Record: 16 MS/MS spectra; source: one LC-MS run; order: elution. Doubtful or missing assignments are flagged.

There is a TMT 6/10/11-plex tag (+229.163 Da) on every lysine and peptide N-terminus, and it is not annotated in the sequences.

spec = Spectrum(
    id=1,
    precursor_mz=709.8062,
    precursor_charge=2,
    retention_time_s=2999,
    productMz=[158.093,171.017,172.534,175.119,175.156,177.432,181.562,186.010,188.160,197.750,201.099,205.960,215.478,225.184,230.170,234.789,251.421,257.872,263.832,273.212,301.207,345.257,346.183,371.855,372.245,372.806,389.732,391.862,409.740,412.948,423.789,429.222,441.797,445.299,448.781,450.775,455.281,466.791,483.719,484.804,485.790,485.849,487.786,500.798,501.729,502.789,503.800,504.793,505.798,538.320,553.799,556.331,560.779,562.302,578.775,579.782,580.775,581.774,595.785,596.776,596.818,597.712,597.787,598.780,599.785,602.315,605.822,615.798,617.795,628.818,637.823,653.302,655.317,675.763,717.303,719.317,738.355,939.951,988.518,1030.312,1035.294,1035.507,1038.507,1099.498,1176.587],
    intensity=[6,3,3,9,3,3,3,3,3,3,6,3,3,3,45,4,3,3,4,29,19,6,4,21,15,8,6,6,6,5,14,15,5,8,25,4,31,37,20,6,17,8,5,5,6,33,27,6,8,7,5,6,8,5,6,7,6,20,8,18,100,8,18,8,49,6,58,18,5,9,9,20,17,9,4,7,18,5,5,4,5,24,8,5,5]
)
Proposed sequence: AAT[+79.9663]M[+15.9949]PEM[+15.9949]NGR, 80%
Precursor neutral mass: 1417.598 Da
Identified fragments: 158.09 is y1-NH3 | 175.12 is y1 | 230.17 is intact tag | 273.21 is a1 | 301.21 is b1 | 346.18 is y3 | 372.25 is b2 | 429.22 is y4-CH4SO | 455.28 is b3-H3PO4 | 602.32 is b4-H3PO4 | 655.32 is y6-CH4SO | 719.32 is y6

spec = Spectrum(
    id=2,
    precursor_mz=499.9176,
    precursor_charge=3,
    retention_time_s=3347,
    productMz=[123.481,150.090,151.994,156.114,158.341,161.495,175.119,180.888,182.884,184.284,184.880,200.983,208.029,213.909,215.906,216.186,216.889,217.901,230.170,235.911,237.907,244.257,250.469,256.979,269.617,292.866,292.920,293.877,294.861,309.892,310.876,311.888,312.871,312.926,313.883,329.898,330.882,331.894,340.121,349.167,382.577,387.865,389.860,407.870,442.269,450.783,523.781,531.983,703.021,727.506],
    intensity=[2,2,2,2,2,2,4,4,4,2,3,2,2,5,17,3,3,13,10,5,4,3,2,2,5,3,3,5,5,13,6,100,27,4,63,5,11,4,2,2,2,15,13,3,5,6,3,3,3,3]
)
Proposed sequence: no peptide assigned
Precursor neutral mass: 1496.731 Da

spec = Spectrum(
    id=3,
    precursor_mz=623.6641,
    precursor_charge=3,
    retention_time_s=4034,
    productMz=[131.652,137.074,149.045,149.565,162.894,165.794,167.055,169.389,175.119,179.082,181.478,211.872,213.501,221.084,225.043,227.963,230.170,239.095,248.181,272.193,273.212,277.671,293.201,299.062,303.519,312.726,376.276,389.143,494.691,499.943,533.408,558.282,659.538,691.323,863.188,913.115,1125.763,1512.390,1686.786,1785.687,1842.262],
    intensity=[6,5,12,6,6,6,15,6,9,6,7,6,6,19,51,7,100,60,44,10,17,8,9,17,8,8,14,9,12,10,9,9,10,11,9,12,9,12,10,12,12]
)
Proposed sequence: no peptide assigned
Precursor neutral mass: 1867.970 Da

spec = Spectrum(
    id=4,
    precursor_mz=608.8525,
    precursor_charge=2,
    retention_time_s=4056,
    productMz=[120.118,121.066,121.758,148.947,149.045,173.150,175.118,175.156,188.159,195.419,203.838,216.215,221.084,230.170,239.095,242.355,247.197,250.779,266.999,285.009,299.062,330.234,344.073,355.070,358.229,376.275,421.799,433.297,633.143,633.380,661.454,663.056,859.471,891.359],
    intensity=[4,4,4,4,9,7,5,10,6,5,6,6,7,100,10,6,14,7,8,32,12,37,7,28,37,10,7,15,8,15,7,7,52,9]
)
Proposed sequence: QPEAEGK, 50%
Precursor neutral mass: 1215.690 Da
Identified fragments: 230.17 is intact tag | 330.23 is a1 | 358.23 is b1 | 376.28 is y1 | 433.30 is y2 | 633.38 is y4 | 859.47 is y6

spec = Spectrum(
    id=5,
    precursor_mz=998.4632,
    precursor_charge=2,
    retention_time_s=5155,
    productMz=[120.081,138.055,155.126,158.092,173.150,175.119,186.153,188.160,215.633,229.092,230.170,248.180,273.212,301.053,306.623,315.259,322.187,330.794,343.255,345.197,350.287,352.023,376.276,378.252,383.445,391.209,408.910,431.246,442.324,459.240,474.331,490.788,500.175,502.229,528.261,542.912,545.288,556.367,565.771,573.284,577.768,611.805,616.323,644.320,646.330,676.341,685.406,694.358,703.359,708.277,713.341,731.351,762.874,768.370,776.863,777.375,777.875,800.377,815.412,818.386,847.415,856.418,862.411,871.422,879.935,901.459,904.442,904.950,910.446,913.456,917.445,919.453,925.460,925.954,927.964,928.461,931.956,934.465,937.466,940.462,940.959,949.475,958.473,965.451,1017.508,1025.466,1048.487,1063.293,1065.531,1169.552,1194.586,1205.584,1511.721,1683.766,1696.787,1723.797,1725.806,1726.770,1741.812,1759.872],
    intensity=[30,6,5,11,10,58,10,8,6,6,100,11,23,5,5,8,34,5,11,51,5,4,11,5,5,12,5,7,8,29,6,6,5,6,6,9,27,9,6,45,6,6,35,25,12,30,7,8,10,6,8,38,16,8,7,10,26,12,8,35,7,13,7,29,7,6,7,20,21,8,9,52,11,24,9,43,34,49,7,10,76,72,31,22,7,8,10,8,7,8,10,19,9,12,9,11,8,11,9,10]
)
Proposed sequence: DNNASSFTRPTSS[+79.9663]FR, 80%; else DNNASSFTRPTS[+79.9663]SFR, 15%
The fragments leave the site open.
Precursor neutral mass: 1994.912 Da
Identified fragments for the first candidate: 120.08 is imm(F) | 158.09 is y1-NH3 | 175.12 is y1 | 230.17 is intact tag | 322.19 is y2 | 345.20 is b1 | 391.21 is y3-H3PO4 | 431.25 is a2 | 459.24 is b2 | 545.29 is a3 | 573.28 is b3 | 611.81 is b9++ | 616.32 is a4 | 644.32 is b4 | 676.34 is y6-H3PO4 | 703.36 is a5 | 713.34 is b5-H2O | 731.35 is b5 | 777.38 is y14-H3PO4++ | 800.38 is b6-H2O | 818.39 is b6 | 862.41 is b14-H3PO4++ | 949.48 is precursor-H3PO4++ | 965.45 is b7 | 1048.49 is b8-H2O | 1205.58 is b9-NH3

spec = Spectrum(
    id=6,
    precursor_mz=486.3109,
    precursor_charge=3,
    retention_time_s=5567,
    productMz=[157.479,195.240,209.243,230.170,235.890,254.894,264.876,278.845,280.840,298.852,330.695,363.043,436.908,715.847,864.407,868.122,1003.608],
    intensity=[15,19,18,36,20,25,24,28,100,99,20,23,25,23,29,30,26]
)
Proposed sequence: no peptide assigned
Precursor neutral mass: 1455.911 Da

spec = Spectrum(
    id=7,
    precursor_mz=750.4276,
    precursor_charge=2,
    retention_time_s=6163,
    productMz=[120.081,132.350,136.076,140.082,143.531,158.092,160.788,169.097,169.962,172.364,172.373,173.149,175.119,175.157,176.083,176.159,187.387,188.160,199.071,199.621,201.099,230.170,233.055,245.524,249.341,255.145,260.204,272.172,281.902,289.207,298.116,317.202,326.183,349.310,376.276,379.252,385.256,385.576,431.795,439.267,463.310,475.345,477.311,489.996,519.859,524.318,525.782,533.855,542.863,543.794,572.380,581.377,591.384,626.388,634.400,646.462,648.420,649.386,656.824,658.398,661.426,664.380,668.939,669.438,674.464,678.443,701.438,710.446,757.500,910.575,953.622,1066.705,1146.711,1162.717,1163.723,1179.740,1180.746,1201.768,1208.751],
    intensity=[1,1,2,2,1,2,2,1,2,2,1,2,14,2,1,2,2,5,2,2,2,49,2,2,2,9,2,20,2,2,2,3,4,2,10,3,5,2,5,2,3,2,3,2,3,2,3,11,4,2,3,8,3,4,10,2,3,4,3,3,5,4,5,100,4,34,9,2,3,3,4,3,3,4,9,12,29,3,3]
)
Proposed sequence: SKT[+79.9663]M[+15.9949]LLPR, 85%
Precursor mass error: +3.9 ppm
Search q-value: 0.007
Precursor neutral mass: 1498.841 Da
Identified fragments: 158.09 is y1-NH3 | 175.12 is y1 | 230.17 is intact tag | 255.15 is y2-NH3 | 272.17 is y2 | 289.21 is a1 | 317.20 is b1 | 385.26 is y3 | 581.38 is y5-CH4SO | 646.46 is a2 | 674.46 is b2 | 701.44 is precursor-H3PO4++ | 757.50 is b3-H3PO4

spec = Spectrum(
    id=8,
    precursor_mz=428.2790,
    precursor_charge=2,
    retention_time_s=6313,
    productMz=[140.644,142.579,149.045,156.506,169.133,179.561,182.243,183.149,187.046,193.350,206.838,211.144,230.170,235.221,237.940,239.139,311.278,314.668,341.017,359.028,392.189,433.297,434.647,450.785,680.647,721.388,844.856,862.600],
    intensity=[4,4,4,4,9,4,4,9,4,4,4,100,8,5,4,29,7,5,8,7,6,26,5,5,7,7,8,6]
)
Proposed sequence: no reliable match
Precursor neutral mass: 854.543 Da

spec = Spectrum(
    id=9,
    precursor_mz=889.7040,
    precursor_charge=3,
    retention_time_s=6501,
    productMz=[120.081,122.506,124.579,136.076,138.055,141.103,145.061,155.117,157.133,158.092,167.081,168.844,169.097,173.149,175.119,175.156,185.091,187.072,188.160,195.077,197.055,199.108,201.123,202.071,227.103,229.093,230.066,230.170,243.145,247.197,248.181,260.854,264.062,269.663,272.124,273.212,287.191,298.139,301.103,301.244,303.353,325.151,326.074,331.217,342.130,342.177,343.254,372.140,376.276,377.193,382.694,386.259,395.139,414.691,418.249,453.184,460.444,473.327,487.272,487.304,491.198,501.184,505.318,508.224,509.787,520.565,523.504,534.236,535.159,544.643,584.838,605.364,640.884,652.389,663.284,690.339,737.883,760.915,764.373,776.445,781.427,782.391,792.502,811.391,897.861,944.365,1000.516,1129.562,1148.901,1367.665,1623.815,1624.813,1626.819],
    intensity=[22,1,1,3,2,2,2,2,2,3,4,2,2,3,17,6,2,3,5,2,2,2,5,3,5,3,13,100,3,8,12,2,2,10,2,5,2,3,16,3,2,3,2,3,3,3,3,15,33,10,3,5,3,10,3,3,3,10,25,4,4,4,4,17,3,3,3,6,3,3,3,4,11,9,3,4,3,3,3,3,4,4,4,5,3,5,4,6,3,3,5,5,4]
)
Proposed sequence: no confident match
Precursor neutral mass: 2666.090 Da

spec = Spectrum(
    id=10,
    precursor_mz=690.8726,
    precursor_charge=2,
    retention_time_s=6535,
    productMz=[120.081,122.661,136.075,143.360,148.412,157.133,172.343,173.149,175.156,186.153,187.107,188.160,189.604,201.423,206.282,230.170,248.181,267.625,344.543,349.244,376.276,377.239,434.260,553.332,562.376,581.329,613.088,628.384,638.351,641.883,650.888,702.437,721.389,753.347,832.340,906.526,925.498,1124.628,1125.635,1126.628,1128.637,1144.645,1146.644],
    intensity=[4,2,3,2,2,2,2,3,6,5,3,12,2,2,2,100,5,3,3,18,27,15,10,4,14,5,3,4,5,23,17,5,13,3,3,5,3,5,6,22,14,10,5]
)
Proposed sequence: FGGFSS[+79.9663]LK, 30%; else FGGFS[+79.9663]SLK, 25%; else FGFGS[+79.9663]SLK, 5%
Precursor neutral mass: 1379.731 Da
Identified fragments for the first candidate: 120.08 is imm(F) | 230.17 is intact tag | 349.24 is a1 | 376.28 is y1 | 377.24 is b1 | 434.26 is b2 | 638.35 is b4 | 641.88 is precursor-H3PO4++ | 906.53 is y7-H3PO4

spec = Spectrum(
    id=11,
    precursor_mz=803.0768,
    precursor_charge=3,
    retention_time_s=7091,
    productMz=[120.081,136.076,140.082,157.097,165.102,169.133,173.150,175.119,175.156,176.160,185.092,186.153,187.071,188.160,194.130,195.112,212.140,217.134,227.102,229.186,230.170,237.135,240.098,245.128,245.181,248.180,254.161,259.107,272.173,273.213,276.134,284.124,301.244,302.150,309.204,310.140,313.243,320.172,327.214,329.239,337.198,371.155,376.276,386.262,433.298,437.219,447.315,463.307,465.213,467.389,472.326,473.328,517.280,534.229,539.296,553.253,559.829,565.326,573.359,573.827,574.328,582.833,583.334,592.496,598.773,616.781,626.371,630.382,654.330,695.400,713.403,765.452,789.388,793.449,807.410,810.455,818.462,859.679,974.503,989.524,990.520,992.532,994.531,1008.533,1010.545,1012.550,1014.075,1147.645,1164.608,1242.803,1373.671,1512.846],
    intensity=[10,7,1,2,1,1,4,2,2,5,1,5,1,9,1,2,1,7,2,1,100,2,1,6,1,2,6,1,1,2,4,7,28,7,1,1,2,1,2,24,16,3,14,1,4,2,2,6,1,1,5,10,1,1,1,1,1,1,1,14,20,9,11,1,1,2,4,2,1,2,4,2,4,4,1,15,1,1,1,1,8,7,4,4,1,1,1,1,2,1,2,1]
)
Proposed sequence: VPFGYS[+79.9663]PADPRTPSYSK, 65%; else VPFGYSPADPRT[+79.9663]PSYSK, 25%; else VPFGY[+79.9663]SPADPRTPSYSK, 5%
The fragments leave the site open.
Precursor neutral mass: 2406.209 Da
Identified fragments for the first candidate: 120.08 is imm(F) | 136.08 is imm(Y) | 230.17 is intact tag | 284.12 is internal-PAD | 301.24 is a1 | 302.15 is internal-PFG | 329.24 is b1 | 376.28 is y1 | 463.31 is y2 | 465.21 is internal-PFGY | 539.30 is internal-PRTPS | 573.36 is b3 | 573.83 is y8-H2O++ | 574.33 is y8-H2O++ 13C | 582.83 is y8++ | 583.33 is y8++ 13C | 626.37 is y3 | 630.38 is b4 | 713.40 is y4 | 765.45 is a5 | 793.45 is b5 | 810.46 is y5

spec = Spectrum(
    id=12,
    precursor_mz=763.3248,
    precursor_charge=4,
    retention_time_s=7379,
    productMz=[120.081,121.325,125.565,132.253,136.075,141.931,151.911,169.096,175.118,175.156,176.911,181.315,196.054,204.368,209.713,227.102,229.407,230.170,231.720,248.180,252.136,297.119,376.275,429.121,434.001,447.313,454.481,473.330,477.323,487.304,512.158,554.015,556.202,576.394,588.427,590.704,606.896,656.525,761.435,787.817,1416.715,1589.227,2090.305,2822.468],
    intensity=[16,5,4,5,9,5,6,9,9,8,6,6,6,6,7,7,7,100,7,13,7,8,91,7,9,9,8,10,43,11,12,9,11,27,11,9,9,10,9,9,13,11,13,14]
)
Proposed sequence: no peptide assigned
Precursor neutral mass: 3049.270 Da

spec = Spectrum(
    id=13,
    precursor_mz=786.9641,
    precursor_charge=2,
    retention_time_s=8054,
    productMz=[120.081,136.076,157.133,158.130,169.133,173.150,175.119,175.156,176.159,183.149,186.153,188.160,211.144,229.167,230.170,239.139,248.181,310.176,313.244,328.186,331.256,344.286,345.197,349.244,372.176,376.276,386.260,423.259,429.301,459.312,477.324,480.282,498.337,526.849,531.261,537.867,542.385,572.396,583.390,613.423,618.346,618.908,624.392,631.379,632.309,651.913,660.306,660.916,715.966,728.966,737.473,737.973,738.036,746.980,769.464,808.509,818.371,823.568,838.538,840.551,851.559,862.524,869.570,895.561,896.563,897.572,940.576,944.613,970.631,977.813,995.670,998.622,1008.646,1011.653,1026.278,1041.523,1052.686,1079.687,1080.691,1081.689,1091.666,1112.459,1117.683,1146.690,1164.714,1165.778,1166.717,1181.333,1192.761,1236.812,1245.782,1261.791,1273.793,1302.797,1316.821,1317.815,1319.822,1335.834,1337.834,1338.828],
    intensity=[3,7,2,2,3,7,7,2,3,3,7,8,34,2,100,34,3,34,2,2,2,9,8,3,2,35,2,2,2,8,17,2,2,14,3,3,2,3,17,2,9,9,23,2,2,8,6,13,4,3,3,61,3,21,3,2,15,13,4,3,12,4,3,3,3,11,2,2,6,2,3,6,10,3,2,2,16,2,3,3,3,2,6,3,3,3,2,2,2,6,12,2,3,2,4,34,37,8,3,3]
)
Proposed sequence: DPHVASLTFK, 35%; else DPHVASLFTK, 5%
The peaks leave doubt about the order of one residue pair.
Precursor neutral mass: 1571.914 Da
Identified fragments for the first candidate: 120.08 is imm(F) | 230.17 is intact tag | 345.20 is b1 | 376.28 is y1 | 624.39 is y3 | 737.47 is y4

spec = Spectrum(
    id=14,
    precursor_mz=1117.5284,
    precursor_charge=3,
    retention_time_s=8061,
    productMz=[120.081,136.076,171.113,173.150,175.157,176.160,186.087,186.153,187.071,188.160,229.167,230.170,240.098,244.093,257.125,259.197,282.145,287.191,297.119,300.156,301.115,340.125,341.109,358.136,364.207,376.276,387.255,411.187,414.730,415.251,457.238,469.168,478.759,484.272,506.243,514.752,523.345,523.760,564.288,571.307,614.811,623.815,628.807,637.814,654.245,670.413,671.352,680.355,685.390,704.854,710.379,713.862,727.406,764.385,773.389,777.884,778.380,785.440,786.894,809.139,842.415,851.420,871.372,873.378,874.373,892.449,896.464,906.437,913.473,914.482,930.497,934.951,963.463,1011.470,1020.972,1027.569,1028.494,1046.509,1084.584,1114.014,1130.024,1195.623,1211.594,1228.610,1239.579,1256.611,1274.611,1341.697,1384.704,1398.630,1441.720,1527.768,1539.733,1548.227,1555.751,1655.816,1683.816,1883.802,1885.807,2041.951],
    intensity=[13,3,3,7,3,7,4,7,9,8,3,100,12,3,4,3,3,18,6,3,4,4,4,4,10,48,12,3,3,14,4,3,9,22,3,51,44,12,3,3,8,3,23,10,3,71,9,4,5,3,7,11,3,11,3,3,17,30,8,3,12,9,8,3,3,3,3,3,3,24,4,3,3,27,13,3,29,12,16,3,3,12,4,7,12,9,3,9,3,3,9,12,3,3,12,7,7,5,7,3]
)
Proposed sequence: GQS[+79.9663]SREGDVELGEQQGGDQGLEDFFK, 85%; else GQSS[+79.9663]REGDVELGEQQGGDQGLEDFFK, 15%
The fragments leave the site open.
Precursor mass error: +3.8 ppm
Precursor neutral mass: 3349.563 Da
Identified fragments for the first candidate: 120.08 is imm(F) | 171.11 is internal-LG | 186.09 is internal-QG | 187.07 is internal-EG | 230.17 is intact tag | 244.09 is internal-DQ | 257.13 is internal-QQ | 259.20 is a1 | 282.15 is internal-ELG-H2O | 287.19 is b1 | 300.16 is internal-ELG | 301.12 is internal-GDQ | 358.14 is internal-QGGD | 364.21 is b5-H3PO4++ | 376.28 is y1 | 387.26 is a2 | 415.25 is b2 | 457.24 is b7-H3PO4++ | 484.27 is b3-H3PO4 | 514.75 is b8-H3PO4++ | 523.35 is y2 | 564.29 is b9-H3PO4++ | 571.31 is b4-H3PO4 | 628.81 is b10-H3PO4++ | 670.41 is y3 | 713.86 is b12-H3PO4++ | 727.41 is b5-H3PO4 | 778.38 is b13-H3PO4++ | 785.44 is y4 | 842.42 is b14-H3PO4++ | 896.46 is y5-H2O | 906.44 is b15-H3PO4++ | 913.47 is b7-H3PO4 | 914.48 is y5 | 934.95 is b16-H3PO4++ | 963.46 is b17-H3PO4++ | 1020.97 is b18-H3PO4++ | 1027.57 is y6 | 1028.49 is b8-H3PO4 | 1084.58 is y7 | 1195.62 is y8-NH3 | 1256.61 is b10-H3PO4 | 1384.70 is y10 | 1441.72 is y11 | 1555.75 is b13-H3PO4 | 1683.82 is b14-H3PO4

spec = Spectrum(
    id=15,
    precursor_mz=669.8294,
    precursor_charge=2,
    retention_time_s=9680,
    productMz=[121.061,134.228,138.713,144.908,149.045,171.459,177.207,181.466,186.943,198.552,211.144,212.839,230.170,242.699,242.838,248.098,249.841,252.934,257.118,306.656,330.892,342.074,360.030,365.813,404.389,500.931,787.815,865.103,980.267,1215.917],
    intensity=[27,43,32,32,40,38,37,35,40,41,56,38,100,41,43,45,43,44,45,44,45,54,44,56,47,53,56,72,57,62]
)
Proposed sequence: no confident match
Precursor neutral mass: 1337.644 Da

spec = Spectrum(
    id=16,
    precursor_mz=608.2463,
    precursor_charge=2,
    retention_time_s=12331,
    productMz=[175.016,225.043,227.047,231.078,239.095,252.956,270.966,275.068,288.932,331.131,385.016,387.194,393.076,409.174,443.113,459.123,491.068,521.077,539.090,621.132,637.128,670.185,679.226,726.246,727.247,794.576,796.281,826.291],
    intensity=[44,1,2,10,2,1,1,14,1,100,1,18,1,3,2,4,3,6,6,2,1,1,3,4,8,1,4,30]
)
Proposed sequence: unidentified
Precursor neutral mass: 1214.478 Da

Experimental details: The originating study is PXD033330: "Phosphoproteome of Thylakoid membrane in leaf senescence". The sample was prepared from Arabidopsis thaliana. Recorded for this sample: material: leaf thylakoid membrane; extract: phosphopeptides (Fe3+-NTA IMAC enrichment); fraction: 03. Enzyme: trypsin. The measurements were made on Q Exactive.